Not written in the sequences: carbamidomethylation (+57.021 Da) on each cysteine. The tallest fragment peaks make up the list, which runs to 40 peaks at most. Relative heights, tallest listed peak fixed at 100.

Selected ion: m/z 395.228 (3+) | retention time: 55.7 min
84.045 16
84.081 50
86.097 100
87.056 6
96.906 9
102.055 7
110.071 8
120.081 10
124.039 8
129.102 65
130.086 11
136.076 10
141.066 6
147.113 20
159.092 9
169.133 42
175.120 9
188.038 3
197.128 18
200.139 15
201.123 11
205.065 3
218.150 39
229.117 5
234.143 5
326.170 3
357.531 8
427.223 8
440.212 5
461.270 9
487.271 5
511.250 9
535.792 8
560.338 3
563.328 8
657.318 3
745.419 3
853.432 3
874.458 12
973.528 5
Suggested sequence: LPGQDLNVLSK
Reliability: 0.90
Molecular formula: C52H90N14O17 | Monoisotopic mass: 1182.6608 Da | Intensity explained: 54% | Residues the ladder does not order: G3-D5, N7-L9
Peaks accounted for: 84.05 [imm Q-NH3]; 84.08 [imm K-NH3]; 86.10 [imm L/I]; 87.06 [imm N]; 129.10 [y1-H2O]; 130.09 [y1-NH3]; 147.11 [y1]; 234.14 [y2]; 357.53 [y10^3+]; 487.27 [y9^2+]; 511.25 [b5]; 535.79 [y10^2+]; 560.34 [y5]; 973.53 [y9]

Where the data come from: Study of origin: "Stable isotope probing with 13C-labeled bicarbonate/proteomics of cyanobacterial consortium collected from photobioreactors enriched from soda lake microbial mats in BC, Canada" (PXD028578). Recorded for this sample: organism: cyanobacterial consortium (Candidatus Phormidium alkaliphilum with heterotrophic bacteria); material: cell pellet; treatment: 13C-bicarbonate (2% 13C); setting: stirred photobioreactor, 16:8 h light:dark. Protein digestion was performed with trypsin. Which instrument and fragmentation? Q Exactive and HCD.